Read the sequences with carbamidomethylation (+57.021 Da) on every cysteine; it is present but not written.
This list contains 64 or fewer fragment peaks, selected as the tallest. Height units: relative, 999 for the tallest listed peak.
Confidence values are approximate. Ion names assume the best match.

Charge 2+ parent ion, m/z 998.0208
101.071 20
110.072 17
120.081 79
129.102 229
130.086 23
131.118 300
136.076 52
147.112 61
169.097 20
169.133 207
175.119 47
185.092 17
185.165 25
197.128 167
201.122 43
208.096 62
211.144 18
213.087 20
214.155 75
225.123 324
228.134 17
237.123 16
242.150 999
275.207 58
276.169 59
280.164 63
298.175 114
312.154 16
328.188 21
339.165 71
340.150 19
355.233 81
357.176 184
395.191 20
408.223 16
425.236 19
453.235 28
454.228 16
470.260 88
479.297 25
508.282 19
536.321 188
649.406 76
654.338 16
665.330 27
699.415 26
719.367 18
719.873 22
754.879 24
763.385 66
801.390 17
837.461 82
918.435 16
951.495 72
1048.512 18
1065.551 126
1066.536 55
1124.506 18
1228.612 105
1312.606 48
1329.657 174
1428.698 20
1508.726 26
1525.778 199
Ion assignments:
y1 +K: 147.112
y2 +K: 275.207
y4 +GF: 479.297
y5 +G: 536.321
y6 +I: 649.406
y8 +GM: 837.461
y9 +N: 951.495
y10 +N: 1065.551
y11 +Y: 1228.612
y12 +T: 1329.657
y12++: 665.330
y14 +PV: 1525.778
y14++: 763.385
b2 +IQ: 242.150
b3 +L: 355.233
b4 +D: 470.260
y1-H2O: 129.102
y1-NH3: 130.086
y10-NH3: 1048.512
y14-NH3++: 754.879
b2-NH3: 225.123
b4-NH3: 453.235
a2: 214.155
internal PV-CO: 169.133
internal DP-CO: 185.092
internal PV: 197.128
internal VT: 201.122
internal DP: 213.087
internal IGG: 228.134
internal FK: 276.169
internal PVT-H2O: 280.164
internal PVT: 298.175
internal DPV: 312.154
internal QLD: 357.176
internal LDPV: 425.236
internal QLDP: 454.228
Imm-Q: 101.071
Imm-F: 120.081
Imm-Y: 136.076
Best hit: IQLDPVTYNNGMIGGFKK
P(correct): 99%
Formula: C90H143N23O26S | Error: -1.2 ppm | Explained intensity: 82% | Cleavages seen: 13 of 17 | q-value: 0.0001 | Protein match: Mitochondrial phosphate carrier protein (NCU05390, Q1K8S4) | Position in protein: 57-74 | Species: Neurospora crassa

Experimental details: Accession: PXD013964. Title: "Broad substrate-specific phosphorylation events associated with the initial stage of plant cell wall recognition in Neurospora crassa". The analysed material came from Neurospora crassa. Digestion of the proteins employed trypsin. The instrument in this experiment was Q Exactive.